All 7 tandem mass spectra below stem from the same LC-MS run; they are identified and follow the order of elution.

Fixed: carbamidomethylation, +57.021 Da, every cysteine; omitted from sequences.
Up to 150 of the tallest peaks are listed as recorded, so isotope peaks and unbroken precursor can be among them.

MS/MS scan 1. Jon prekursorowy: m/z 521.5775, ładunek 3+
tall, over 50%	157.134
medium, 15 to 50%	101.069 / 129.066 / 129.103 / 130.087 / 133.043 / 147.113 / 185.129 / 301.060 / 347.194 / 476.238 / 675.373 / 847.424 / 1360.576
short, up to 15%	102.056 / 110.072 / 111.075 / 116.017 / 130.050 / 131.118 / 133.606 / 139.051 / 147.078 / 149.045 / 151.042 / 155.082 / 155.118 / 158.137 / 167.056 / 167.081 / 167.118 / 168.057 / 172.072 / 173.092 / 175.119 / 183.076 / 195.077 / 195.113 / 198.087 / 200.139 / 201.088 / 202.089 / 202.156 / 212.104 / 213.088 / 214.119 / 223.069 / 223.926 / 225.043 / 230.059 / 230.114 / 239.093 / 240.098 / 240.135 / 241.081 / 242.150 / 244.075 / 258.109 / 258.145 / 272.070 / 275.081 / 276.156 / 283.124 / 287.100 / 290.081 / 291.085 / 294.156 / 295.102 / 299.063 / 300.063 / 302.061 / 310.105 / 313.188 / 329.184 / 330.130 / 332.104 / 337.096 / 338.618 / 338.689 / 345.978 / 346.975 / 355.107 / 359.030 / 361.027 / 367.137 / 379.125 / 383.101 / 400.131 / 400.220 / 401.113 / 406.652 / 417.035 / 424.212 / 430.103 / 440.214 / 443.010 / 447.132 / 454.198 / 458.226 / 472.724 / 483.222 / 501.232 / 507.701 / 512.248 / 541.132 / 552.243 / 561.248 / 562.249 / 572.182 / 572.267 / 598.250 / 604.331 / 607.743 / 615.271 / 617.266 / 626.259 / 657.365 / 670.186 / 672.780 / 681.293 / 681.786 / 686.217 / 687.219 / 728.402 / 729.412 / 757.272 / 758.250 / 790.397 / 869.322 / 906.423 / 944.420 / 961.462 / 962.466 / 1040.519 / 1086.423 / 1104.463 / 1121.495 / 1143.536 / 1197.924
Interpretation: ALQECNGDAKEAEK
Confidence in the match: confident
Molecular formula: C62H103N19O26S
Calculated monoisotopic mass: 1561.7042 Da
Explained intensity: 63%
Bond coverage: 12 of 13
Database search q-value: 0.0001
Measured neutral mass: 1561.711 Da
Matched peaks: {"147.11": "y1", "276.16": "y2", "347.19": "y3", "476.24": "y4", "604.33": "y5", "675.37": "y6", "790.40": "y7", "847.42": "y8", "424.21": "y8^2", "961.46": "y9", "1121.50": "y10", "561.25": "y10^2", "185.13": "b2", "313.19": "b3", "129.10": "y1-H2O", "130.09": "y1-NH3", "258.15": "y2-H2O", "329.18": "y3-H2O", "458.23": "y4-H2O", "294.16": "y5-NH3^2", "657.37": "y6-H2O", "472.72": "y9-NH3^2", "1104.46": "y10-NH3", "552.24": "y10-H2O^2", "1360.58": "y12-H2O", "681.29": "y12-NH3^2", "167.12": "b2-H2O", "157.13": "a2", "172.07": "NG internal", "173.09": "EA-CO internal", "183.08": "EA-H2O internal", "200.14": "AK internal", "201.09": "EA internal", "230.11": "QE-CO internal", "240.10": "QE-H2O internal", "242.15": "LQ internal", "258.11": "QE internal", "272.07": "EC-H2O internal", "275.08": "CN internal", "287.10": "NGD internal", "290.08": "EC internal", "330.13": "EAE internal", "332.10": "CNG internal", "400.22": "AKEA internal", "447.13": "CNGD internal", "102.06": "imm E", "133.04": "imm C(cam)", "158.14": "a2 M+1", "291.09": "EC internal M+1", "962.47": "y9 M+1"}

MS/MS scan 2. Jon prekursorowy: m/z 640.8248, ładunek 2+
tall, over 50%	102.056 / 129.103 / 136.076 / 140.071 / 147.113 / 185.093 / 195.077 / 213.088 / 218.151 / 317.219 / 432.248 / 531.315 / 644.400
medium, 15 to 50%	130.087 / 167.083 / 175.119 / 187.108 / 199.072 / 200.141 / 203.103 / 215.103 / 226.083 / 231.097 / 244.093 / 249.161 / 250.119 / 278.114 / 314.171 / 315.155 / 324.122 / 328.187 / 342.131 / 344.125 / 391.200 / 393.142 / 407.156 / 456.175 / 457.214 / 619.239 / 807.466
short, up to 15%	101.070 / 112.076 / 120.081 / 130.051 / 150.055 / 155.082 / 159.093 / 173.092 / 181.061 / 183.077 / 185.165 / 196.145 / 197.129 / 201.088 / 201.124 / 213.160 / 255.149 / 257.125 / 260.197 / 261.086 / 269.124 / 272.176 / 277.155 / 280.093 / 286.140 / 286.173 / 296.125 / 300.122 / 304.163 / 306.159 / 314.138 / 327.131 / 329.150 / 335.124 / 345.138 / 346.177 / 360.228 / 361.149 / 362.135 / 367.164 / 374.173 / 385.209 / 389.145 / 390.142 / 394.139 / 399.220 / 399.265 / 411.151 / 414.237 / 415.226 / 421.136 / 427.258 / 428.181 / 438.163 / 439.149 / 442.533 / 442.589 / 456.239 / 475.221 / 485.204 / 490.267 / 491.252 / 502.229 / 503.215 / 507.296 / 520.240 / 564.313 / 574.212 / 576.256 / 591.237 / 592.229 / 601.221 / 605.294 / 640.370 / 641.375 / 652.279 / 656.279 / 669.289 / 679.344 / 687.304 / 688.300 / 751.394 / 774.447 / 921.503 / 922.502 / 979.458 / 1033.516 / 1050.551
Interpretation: ETENYIVDVAK
Confidence in the match: confident
Molecular formula: C56H89N13O21
Calculated monoisotopic mass: 1279.6296 Da
Explained intensity: 65%
Bond coverage: 9 of 10
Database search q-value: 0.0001
Measured neutral mass: 1279.635 Da
Matched peaks: {"147.11": "y1", "218.15": "y2", "317.22": "y3", "432.25": "y4", "531.32": "y5", "644.40": "y6", "807.47": "y7", "921.50": "y8", "1050.55": "y9", "231.10": "b2", "129.10": "y1-H2O", "130.09": "y1-NH3", "200.14": "y2-H2O", "201.12": "y2-NH3", "414.24": "y4-H2O", "1033.52": "y9-NH3", "213.09": "b2-H2O", "342.13": "b3-H2O", "456.18": "b4-H2O", "619.24": "b5-H2O", "102.06": "a1", "203.10": "a2", "185.17": "IV-CO internal", "187.11": "VD-CO internal", "213.16": "IV internal", "215.10": "VD internal", "226.08": "EN-H2O internal", "244.09": "EN internal", "249.16": "YI-CO internal", "250.12": "NY-CO internal", "277.16": "YI internal", "278.11": "NY internal", "286.14": "DVA internal", "314.17": "VDV internal", "328.19": "IVD internal", "385.21": "VDVA internal", "389.15": "ENY-H2O internal", "391.20": "NYI internal", "407.16": "ENY internal", "427.26": "IVDV internal", "490.27": "NYIV internal", "491.25": "YIVD internal", "520.24": "ENYI internal", "136.08": "imm Y", "922.50": "y8 M+1"}

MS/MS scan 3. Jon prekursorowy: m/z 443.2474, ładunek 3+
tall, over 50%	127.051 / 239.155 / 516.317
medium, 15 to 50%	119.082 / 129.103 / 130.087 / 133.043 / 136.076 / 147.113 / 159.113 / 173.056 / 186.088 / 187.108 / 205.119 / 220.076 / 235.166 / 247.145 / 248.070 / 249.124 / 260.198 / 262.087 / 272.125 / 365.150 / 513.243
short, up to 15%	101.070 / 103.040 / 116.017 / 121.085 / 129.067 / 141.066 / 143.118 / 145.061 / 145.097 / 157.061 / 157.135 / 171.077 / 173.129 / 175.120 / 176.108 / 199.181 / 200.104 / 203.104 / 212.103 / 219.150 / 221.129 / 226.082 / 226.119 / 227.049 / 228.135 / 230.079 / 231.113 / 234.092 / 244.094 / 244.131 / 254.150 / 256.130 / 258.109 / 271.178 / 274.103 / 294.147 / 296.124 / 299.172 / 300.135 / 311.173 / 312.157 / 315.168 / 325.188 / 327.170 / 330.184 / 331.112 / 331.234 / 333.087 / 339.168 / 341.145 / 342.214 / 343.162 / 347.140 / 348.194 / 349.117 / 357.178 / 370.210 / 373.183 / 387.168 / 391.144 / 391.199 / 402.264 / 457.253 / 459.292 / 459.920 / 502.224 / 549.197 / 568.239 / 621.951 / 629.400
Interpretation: ENIDGGLIGGAALK
Confidence in the match: probable
Molecular formula: C57H98N16O20
Calculated monoisotopic mass: 1326.7143 Da
Explained intensity: 15%
Bond coverage: 8 of 13
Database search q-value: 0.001
Measured neutral mass: 1326.720 Da
Matched peaks: {"147.11": "y1", "260.20": "y2", "331.23": "y3", "459.29": "y5", "516.32": "y6", "629.40": "y7", "244.09": "b2", "357.18": "b3", "129.10": "y1-H2O", "130.09": "y1-NH3", "226.08": "b2-H2O", "339.17": "b3-H2O", "568.24": "b6-H2O"}

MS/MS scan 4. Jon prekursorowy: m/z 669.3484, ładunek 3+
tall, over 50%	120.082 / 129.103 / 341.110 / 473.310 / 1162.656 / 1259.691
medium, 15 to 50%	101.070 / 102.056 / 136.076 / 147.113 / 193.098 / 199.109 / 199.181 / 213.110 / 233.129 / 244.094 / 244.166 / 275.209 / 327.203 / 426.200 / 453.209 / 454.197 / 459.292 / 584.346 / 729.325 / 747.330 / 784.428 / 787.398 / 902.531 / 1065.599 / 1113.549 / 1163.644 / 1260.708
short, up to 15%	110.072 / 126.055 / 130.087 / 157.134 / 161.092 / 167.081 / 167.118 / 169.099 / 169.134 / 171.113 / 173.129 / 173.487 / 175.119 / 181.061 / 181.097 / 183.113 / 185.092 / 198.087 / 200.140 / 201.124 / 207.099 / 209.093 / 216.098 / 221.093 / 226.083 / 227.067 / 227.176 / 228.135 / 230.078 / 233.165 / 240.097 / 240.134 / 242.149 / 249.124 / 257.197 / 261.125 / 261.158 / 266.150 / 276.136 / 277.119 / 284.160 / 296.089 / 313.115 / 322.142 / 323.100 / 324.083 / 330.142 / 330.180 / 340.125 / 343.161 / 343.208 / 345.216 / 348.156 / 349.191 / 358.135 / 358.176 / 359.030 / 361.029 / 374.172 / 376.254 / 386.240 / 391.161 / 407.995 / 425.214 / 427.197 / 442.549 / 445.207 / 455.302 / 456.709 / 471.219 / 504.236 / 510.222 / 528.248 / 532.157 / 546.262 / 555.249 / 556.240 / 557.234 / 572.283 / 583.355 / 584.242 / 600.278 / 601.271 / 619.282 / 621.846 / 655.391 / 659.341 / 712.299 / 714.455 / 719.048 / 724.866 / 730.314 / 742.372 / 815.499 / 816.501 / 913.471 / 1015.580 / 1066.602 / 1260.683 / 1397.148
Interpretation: QDNLFEPPYSTLQPTKK
Confidence in the match: confident
Molecular formula: C91H140N22O29
Calculated monoisotopic mass: 2005.0157 Da
Explained intensity: 67%
Bond coverage: 13 of 16
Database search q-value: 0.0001
Measured neutral mass: 2005.023 Da
Matched peaks: {"147.11": "y1", "275.21": "y2", "376.25": "y3", "473.31": "y4", "714.46": "y6", "815.50": "y7", "902.53": "y8", "1065.60": "y9", "1162.66": "y10", "1259.69": "y11", "244.09": "b2", "358.14": "b3", "471.22": "b4", "747.33": "b6", "129.10": "y1-H2O", "130.09": "y1-NH3", "257.20": "y2-H2O", "455.30": "y4-H2O", "583.36": "y5-H2O", "584.35": "y5-NH3", "621.85": "y11-NH3^2", "226.08": "b2-H2O", "227.07": "b2-NH3", "340.13": "b3-H2O", "341.11": "b3-NH3", "453.21": "b4-H2O", "454.20": "b4-NH3", "600.28": "b5-H2O", "601.27": "b5-NH3", "729.33": "b6-H2O", "730.31": "b6-NH3", "101.07": "a1", "216.10": "a2", "330.14": "a3", "171.11": "PT-CO internal", "181.10": "PT-H2O internal", "199.11": "PT internal", "200.14": "NL-CO internal", "228.14": "NL internal", "230.08": "DN internal", "233.13": "PY-CO internal", "233.17": "LF-CO internal", "242.15": "LQ internal", "249.12": "FE-CO internal", "261.13": "PY internal", "261.16": "LF internal", "277.12": "FE internal", "327.20": "PTK internal", "343.16": "DNL internal", "348.16": "PYS internal", "358.18": "PPY internal", "374.17": "FEP internal", "445.21": "PPYS internal", "659.34": "PPYSTL internal", "102.06": "imm E", "120.08": "imm F", "136.08": "imm Y", "816.50": "y7 M+1", "1066.60": "y9 M+1"}

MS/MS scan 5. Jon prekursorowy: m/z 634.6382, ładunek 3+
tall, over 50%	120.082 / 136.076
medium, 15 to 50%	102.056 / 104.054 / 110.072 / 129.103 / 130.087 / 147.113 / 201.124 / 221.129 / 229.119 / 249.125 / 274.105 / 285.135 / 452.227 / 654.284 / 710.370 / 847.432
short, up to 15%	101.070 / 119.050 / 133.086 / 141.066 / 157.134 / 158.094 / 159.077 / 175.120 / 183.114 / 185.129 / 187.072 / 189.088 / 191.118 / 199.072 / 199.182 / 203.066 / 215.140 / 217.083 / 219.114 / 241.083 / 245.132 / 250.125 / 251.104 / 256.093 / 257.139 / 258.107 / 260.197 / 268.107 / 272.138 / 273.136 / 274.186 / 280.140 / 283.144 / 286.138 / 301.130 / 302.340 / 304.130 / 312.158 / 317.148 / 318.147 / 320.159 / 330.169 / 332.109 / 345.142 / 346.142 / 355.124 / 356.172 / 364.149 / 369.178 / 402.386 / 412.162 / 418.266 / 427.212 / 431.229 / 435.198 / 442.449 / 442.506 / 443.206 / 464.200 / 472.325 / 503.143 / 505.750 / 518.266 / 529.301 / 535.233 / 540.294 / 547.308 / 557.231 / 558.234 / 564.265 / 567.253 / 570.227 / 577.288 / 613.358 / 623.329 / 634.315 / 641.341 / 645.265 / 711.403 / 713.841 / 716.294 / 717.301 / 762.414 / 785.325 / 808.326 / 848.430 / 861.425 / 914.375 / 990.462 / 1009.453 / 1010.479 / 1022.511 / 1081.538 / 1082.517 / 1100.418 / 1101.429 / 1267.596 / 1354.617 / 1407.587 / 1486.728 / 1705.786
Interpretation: IDTFASDAAYHYEGTLK
Confidence in the match: confident
Molecular formula: C86H124N20O29
Calculated monoisotopic mass: 1900.8843 Da
Explained intensity: 66%
Bond coverage: 12 of 16
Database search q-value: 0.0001
Measured neutral mass: 1900.893 Da
Matched peaks: {"147.11": "y1", "260.20": "y2", "418.27": "y4", "547.31": "y5", "710.37": "y6", "847.43": "y7", "1010.48": "y8", "505.75": "y8^2", "1081.54": "y9", "1267.60": "y11", "1354.62": "y12", "229.12": "b2", "330.17": "b3", "129.10": "y1-H2O", "130.09": "y1-NH3", "529.30": "y5-H2O", "312.16": "b3-H2O", "201.12": "a2", "141.07": "AS-H2O internal", "159.08": "AS internal", "187.07": "DA internal", "189.09": "DT-CO internal", "191.12": "FA-CO internal", "199.07": "DT-H2O internal", "203.07": "SD internal", "215.14": "TL internal", "217.08": "DT internal", "219.11": "FA internal", "221.13": "TF-CO internal", "249.13": "TF internal", "256.09": "ASD-H2O internal", "258.11": "DAA internal", "273.14": "YH-CO internal", "274.11": "ASD internal", "301.13": "YH internal", "320.16": "TFA internal", "345.14": "ASDA internal", "346.14": "DTF-H2O internal", "364.15": "DTF internal", "443.21": "AAYH internal", "535.23": "AYHY internal", "102.06": "imm E", "110.07": "imm H", "120.08": "imm F", "136.08": "imm Y", "250.13": "TF internal M+1", "848.43": "y7 M+1"}

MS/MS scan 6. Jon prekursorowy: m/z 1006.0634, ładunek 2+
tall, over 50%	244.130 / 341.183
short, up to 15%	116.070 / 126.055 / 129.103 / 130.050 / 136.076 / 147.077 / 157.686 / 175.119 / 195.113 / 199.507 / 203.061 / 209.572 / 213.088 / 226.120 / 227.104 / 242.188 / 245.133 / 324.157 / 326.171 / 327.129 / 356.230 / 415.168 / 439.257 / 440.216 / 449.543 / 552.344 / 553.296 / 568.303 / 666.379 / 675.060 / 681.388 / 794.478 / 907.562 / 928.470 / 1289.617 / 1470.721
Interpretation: LKNPDLIISGTYIEIPPQ
Confidence in the match: confident
Molecular formula: C93H151N21O28
Calculated monoisotopic mass: 2010.1037 Da
Explained intensity: 91%
Bond coverage: 9 of 17
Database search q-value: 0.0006
Measured neutral mass: 2010.112 Da
Matched peaks: {"147.08": "y1", "244.13": "y2", "341.18": "y3", "242.19": "b2", "356.23": "b3", "568.30": "b5", "681.39": "b6", "794.48": "b7", "907.56": "b8", "130.05": "y1-NH3", "226.12": "y2-H2O", "227.10": "y2-NH3", "324.16": "y3-NH3", "195.11": "PP internal", "213.09": "PD internal", "326.17": "PDL internal", "327.13": "NPD internal", "439.26": "PDLI internal", "440.22": "NPDL internal", "552.34": "PDLII internal", "136.08": "imm Y", "245.13": "y2 M+1"}

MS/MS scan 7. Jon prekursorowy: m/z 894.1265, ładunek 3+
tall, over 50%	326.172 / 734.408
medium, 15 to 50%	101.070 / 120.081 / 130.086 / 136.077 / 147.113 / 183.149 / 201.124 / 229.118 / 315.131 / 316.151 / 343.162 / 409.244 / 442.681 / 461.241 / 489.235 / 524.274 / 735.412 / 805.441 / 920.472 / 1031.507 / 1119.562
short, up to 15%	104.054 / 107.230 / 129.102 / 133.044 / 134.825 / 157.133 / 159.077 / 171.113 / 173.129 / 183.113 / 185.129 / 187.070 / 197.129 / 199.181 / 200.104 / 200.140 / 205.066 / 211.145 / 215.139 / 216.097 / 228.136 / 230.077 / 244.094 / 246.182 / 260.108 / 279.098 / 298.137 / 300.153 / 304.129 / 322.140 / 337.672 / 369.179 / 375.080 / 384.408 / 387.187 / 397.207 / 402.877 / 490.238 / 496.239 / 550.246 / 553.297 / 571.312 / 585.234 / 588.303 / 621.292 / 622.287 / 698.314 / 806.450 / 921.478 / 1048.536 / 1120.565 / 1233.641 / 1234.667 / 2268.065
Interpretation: IDNLGMAYASLDALIAQDAPLDYVK
Confidence in the match: probable
Molecular formula: C120H190N28O39S
Calculated monoisotopic mass: 2679.3466 Da
Explained intensity: 81%
Bond coverage: 11 of 24
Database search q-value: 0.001
Measured neutral mass: 2679.358 Da
Matched peaks: {"147.11": "y1", "246.18": "y2", "409.24": "y3", "524.27": "y4", "734.41": "y6", "805.44": "y7", "920.47": "y8", "1048.54": "y9", "1119.56": "y10", "229.12": "b2", "343.16": "b3", "129.10": "y1-H2O", "130.09": "y1-NH3", "1031.51": "y9-NH3", "496.24": "b5-NH3", "698.31": "b7-NH3", "201.12": "a2", "157.13": "AL-CO internal", "159.08": "AS internal", "171.11": "LG internal", "183.15": "PL-CO internal", "185.13": "AL internal", "187.07": "DA internal", "200.10": "AQ internal", "200.14": "NL-CO internal", "211.15": "PL internal", "216.10": "QD-CO internal", "228.14": "NL internal", "230.08": "DN internal", "244.09": "QD internal", "260.11": "GMA internal", "279.10": "DY internal", "300.15": "LDA internal", "304.13": "YAS-H2O internal", "315.13": "AQD internal", "316.15": "SLD internal", "322.14": "YAS internal", "326.17": "PLD internal", "387.19": "ASLD internal", "397.21": "DAPL internal", "489.24": "PLDY internal", "588.30": "PLDYV internal", "101.07": "imm Q", "104.05": "imm M", "136.08": "imm Y", "490.24": "PLDY internal M+1", "735.41": "y6 M+1", "806.45": "y7 M+1", "921.48": "y8 M+1", "1120.57": "y10 M+1"}

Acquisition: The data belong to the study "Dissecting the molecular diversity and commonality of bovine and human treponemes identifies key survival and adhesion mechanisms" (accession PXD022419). The sample: organism: Treponema sp. T19; material: cell pellet. For digestion, trypsin was used. Instrument used: Q Exactive.